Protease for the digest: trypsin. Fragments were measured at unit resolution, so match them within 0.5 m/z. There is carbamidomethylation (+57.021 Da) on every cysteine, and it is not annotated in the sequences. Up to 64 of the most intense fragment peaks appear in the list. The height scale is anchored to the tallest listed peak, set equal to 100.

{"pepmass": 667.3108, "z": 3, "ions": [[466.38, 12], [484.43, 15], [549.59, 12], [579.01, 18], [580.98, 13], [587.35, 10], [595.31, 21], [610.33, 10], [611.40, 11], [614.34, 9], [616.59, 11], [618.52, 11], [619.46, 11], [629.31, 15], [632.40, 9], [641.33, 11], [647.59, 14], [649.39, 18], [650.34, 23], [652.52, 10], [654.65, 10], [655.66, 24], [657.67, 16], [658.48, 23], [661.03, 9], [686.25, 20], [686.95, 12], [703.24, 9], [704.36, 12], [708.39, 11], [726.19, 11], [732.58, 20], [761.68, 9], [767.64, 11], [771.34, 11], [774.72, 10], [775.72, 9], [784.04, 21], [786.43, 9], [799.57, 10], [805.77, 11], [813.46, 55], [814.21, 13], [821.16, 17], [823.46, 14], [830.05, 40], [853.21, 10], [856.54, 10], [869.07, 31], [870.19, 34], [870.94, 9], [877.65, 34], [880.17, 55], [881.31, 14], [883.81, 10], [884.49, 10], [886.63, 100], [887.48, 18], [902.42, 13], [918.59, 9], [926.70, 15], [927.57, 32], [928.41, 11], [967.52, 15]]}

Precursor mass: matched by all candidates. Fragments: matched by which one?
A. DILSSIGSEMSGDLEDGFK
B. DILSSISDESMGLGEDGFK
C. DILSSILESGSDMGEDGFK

Choice A (DILSSIGSEMSGDLEDGFK). Matching b and y ions: 16 for A, 8 for B and 8 for C.

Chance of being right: 0.99
What each peak is: 466.38 -> y4+ | 484.43 -> y9++ | 595.31 -> y5+ | 614.34 -> y11++ | 629.31 -> b6+ | 686.25 -> y13++ or b7+ | 708.39 -> y6+ | 786.43 -> y15++ | 823.46 -> y7+ | 830.05 -> y16++ | 880.17 -> y8+ | 881.31 -> y8+ isotope | 886.63 -> y17++ | 902.42 -> b9+ | 927.57 -> b18++ | 967.52 -> y9+